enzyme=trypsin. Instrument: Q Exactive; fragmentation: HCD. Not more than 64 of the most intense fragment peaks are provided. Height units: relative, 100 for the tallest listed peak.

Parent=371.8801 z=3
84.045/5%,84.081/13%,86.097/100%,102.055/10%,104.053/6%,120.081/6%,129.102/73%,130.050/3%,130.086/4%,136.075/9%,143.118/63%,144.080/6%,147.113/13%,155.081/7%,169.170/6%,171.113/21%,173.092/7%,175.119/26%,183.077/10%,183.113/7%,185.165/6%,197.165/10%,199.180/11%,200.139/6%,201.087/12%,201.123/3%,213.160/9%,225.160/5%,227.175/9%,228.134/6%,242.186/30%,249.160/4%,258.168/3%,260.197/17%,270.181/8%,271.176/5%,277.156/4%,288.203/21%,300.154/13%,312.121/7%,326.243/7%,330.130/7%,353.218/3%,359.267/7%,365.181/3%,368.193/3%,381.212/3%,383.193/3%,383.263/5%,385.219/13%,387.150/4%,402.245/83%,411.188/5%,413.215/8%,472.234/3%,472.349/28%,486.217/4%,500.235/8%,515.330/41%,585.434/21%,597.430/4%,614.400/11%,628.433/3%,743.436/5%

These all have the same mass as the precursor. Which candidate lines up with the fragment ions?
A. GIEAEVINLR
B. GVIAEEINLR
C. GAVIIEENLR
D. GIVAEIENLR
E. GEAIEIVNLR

A: GIEAEVINLR. Matched b and y ions: 10 for A, 6 for B, 4 for C, 5 for D and 6 for E.

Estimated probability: 99%
Fragment matches:
- 175.119: y1
- 288.203: y2
- 402.245: y3
- 515.330: y4
- 258.168: y4 2+
- 614.400: y5
- 743.436: y6
- 171.113: b2
- 300.154: b3
- 500.235: b5
- 271.176: y2-NH3
- 385.219: y3-NH3
- 143.118: a2
- 173.092: int EA-CO
- 183.077: int EA-H2O
- 185.165: int VI-CO
- 200.139: int IN-CO
- 201.087: int EA
- 213.160: int VI
- 228.134: int IN
- 312.121: int EAE-H2O
- 330.130: int EAE
- 84.045: imm(E-H2O)
- 86.097: imm(L/I)
- 102.055: imm(E)